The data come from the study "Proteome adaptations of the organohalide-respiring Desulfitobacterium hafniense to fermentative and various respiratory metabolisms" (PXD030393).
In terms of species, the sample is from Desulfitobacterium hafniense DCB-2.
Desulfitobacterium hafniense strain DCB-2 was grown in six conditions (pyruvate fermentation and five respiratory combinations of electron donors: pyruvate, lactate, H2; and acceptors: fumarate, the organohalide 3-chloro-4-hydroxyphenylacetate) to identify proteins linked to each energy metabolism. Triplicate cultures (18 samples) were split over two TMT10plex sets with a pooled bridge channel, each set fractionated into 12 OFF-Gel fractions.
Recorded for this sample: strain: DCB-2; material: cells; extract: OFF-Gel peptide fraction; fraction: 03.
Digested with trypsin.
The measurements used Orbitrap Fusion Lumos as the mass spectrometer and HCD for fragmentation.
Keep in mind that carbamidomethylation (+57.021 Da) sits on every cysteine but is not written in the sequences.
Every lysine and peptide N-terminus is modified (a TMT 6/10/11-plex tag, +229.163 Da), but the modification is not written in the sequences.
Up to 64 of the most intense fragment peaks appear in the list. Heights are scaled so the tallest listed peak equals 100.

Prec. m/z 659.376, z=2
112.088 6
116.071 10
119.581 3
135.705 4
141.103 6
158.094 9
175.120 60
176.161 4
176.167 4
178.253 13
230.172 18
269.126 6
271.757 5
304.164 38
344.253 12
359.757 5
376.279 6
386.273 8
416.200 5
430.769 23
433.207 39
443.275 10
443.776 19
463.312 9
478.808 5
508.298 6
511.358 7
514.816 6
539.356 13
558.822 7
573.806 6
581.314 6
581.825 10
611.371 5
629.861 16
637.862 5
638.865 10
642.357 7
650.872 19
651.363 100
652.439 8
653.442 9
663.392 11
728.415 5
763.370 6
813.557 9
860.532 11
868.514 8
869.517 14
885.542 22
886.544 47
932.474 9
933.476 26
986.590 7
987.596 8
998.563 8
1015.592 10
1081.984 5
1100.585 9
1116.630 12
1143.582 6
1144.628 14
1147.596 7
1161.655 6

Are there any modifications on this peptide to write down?
The answer is no.

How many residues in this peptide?
9 residues long.

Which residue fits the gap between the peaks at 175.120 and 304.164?
The residue mass of glutamate (E) is 129.043, which matches the gap of 129.044.

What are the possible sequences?
RGLITDEER (prob. 95%)

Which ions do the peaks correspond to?
y1 175.120 | y3 433.207 | y2 304.164 | b6 885.542 | cleaved tag 230.172 | b3-NH3 539.356 | b6 2+ 443.275 | y8 932.474 | y1-NH3 158.094 | b1 386.273 | b4-NH3 652.439 | b6-NH3 868.514 | imm. R-NH3 112.088

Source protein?
DNA-directed RNA polymerase subunit beta' (rpoC, Q250N9), residues 651 to 659.